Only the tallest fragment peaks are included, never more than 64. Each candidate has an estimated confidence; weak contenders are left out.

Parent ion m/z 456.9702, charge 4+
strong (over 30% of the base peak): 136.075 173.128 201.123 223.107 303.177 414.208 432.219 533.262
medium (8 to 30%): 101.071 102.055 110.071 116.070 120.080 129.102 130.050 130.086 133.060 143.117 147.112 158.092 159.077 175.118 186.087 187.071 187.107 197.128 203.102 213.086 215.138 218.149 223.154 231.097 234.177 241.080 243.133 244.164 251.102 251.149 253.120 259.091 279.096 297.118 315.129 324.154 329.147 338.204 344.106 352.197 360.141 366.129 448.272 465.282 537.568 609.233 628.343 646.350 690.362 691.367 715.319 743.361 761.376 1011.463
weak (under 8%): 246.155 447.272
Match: SLEEGQAVSYDLTEGAR 0.99
Elemental formula: C76H121N21O31; Monoisotopic mass: 1823.8537 Da; Species: Blautia producta; Precursor neutral mass: 1823.852 Da; Residues whose order the peaks leave open: S1-L2, E3-A7, S9-Y10
Peak identities: 101.071 (imm Q); 102.055 (imm E); 136.075 (imm Y); 158.092 (y1-NH3); 159.077 (internal-EG-CO); 173.128 (a2); 175.118 (y1); 186.087 (internal-GQ); 187.071 (internal-EG); 187.107 (internal-VS); 197.128 (internal-LT-H2O); 201.123 (b2); 203.102 (internal-TE-CO); 213.086 (internal-TE-H2O); 215.138 (internal-LT); 223.107 (internal-SY-CO); 231.097 (internal-TE); 241.080 (internal-EE-H2O); 243.133 (internal-LE); 246.155 (y2); 251.102 (internal-SY); 259.091 (internal-EE); 279.096 (internal-YD); 297.118 (internal-EGQ-H2O); 303.177 (y3); 315.129 (internal-EGQ); 366.129 (internal-SYD); 414.208 (y4-H2O); 432.219 (y4); 533.262 (y5); 628.343 (y6-H2O); 646.350 (y6); 715.319 (b7); 743.361 (y7-H2O); 761.376 (y7); 1011.463 (y9)

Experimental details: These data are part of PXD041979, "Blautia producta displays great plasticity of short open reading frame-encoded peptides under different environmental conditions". Taxon: Blautia producta ATCC 27340 = DSM 2950. Experimental condition: strain: DSM 2950; genome: CP039126; material: cells; time: exponential phase; medium: YCFA; extract: low-molecular-weight fraction, basic depletion (ACN/TEAB). Proteins were digested with trypsin. The peptide ions were fragmented by HCD.